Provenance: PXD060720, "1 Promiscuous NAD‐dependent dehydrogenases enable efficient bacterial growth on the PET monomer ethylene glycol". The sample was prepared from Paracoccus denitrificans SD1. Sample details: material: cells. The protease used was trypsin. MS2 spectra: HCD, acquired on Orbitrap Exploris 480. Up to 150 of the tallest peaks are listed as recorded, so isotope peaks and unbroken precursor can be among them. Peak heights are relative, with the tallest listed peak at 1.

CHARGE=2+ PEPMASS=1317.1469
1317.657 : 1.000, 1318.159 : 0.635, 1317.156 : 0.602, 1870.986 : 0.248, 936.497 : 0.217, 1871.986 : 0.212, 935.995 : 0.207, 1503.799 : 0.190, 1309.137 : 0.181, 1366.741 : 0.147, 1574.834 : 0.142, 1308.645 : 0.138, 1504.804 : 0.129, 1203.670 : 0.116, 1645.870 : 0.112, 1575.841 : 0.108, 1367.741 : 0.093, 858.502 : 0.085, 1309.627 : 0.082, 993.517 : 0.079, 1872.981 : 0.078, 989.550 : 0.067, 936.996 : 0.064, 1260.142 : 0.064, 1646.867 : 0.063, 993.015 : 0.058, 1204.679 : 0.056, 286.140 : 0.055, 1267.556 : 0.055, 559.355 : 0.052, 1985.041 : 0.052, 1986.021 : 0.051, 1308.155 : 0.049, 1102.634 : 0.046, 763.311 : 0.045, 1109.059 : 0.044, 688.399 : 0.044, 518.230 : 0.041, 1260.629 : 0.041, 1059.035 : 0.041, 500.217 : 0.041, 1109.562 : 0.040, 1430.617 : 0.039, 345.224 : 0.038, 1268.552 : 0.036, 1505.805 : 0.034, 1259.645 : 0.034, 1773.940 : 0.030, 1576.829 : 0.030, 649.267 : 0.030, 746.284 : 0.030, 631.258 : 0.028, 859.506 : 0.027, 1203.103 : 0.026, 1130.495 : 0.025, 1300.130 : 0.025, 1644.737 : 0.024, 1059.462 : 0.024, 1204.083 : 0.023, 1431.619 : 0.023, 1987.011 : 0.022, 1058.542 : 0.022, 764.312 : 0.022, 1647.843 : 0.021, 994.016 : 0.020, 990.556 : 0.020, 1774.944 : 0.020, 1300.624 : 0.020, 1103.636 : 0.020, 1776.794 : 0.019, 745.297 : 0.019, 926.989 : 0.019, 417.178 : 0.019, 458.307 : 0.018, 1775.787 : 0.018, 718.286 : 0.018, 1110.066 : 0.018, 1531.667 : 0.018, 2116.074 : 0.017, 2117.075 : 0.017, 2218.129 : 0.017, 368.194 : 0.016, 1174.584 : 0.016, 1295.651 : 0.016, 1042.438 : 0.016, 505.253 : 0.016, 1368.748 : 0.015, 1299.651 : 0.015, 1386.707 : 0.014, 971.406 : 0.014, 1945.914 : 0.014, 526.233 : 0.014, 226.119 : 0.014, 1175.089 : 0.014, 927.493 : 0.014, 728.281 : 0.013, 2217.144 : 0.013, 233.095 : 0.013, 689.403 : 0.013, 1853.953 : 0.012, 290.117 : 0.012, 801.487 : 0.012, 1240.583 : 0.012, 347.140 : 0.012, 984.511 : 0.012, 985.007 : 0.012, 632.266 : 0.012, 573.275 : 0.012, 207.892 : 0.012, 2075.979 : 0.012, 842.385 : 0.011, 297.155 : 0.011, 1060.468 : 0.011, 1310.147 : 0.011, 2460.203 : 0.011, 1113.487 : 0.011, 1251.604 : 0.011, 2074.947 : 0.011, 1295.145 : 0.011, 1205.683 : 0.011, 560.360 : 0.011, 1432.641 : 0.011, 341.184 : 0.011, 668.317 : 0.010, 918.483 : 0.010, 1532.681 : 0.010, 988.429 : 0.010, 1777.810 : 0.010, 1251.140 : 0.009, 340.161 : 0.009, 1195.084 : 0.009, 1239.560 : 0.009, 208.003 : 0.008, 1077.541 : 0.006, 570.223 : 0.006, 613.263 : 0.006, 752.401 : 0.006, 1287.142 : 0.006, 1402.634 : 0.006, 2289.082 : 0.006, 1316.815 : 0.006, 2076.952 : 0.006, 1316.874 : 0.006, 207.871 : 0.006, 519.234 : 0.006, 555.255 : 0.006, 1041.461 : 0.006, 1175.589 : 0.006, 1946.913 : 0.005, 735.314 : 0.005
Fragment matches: 345.224 (y3), 458.307 (y4), 559.355 (y5), 688.399 (y6), 801.487 (y7), 858.502 (y8), 989.550 (y9), 1102.634 (y10), 1203.670 (y11), 1366.741 (y12), 1503.799 (y13), 752.401 (y13 2+), 1574.834 (y14), 1645.870 (y15), 1773.940 (y16), 1870.986 (y17), 935.995 (y17 2+), 1985.041 (y18), 993.015 (y18 2+), 2116.074 (y19), 1058.542 (y19 2+), 2217.144 (y20), 1109.059 (y20 2+), 1174.584 (y21 2+), 1203.103 (y22 2+), 1259.645 (y23 2+), 286.140 (b3), 417.178 (b4), 518.230 (b5), 649.267 (b6), 763.311 (b7), 988.429 (b9), 1059.462 (b10), 1130.495 (b11), 1267.556 (b12), 1430.617 (b13), 1531.667 (b14), 1644.737 (b15), 1775.787 (b16), 1945.914 (b18), 2074.947 (b19), 2289.082 (b21), 1853.953 (y17-NH3), 926.989 (y17-H2O 2+), 984.511 (y18-NH3 2+), 1251.140 (y23-NH3 2+), 500.217 (b5-H2O), 631.258 (b6-H2O), 745.297 (b7-H2O), 746.284 (b7-NH3), 971.406 (b9-NH3), 1041.461 (b10-H2O), 1042.438 (b10-NH3), 1113.487 (b11-NH3), 735.314 (a7), 1239.560 (a12), 1308.155 (parent-H2O 2+), 1308.645 (parent-NH3 2+), 1317.156 (parent 2+), 226.119 (int PQ), 233.095 (int MT), 290.117 (int GMT), 297.155 (int PQA), 340.161 (int NPQ), 347.140 (int TMN), 368.194 (int PQAA), 505.253 (int PQAAH), 668.317 (int PQAAHY), 519.234 (b5 isotope), 560.360 (y5 isotope), 632.266 (b6-H2O isotope), 689.403 (y6 isotope), 764.312 (b7 isotope), 859.506 (y8 isotope), 927.493 (y17-H2O 2+ isotope), 936.497 (y17 2+ isotope), 936.996 (y17 2+ 2nd isotope), 985.007 (y18-NH3 2+ isotope), 990.556 (y9 isotope), 993.517 (y18 2+ isotope), 994.016 (y18 2+ 2nd isotope), 1059.035 (y19 2+ isotope), 1060.468 (b10 isotope), 1103.636 (y10 isotope), 1109.562 (y20 2+ isotope), 1110.066 (y20 2+ 2nd isotope), 1175.089 (y21 2+ isotope), 1175.589 (y21 2+ 2nd isotope), 1204.679 (y11 isotope), 1205.683 (y11 2nd isotope), 1260.142 (y23 2+ isotope), 1268.552 (b12 isotope), 1309.137 (parent-NH3 2+ isotope), 1317.657 (parent 2+ isotope), 1318.159 (parent 2+ 2nd isotope), 1367.741 (y12 isotope), 1368.748 (y12 2nd isotope), 1431.619 (b13 isotope), 1504.804 (y13 isotope), 1505.805 (y13 2nd isotope), 1532.681 (b14 isotope), 1575.841 (y14 isotope), 1646.867 (y15 isotope), 1774.944 (y16 isotope), 1776.794 (b16 isotope), 1777.810 (b16 2nd isotope), 1871.986 (y17 isotope), 1872.981 (y17 2nd isotope), 1946.913 (b18 isotope), 2117.075 (y19 isotope), 2218.129 (y20 isotope)
Leading candidate: DLGMTMNPQAAHYTLMGIETLGLR (confidence 99%)
Modified residues: none
Monoisotopic mass: 2632.2811 Da
Precursor error: -0.7 ppm
Bond coverage: 21 of 23
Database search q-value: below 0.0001
Protein: O-acetylhomoserine sulfhydrolase (Pden_1933, A1B3D2)
Residues: 270-293
Taxon: Paracoccus denitrificans
Observed mass: 2632.279 Da
Residues the ladder does not order: G22-R24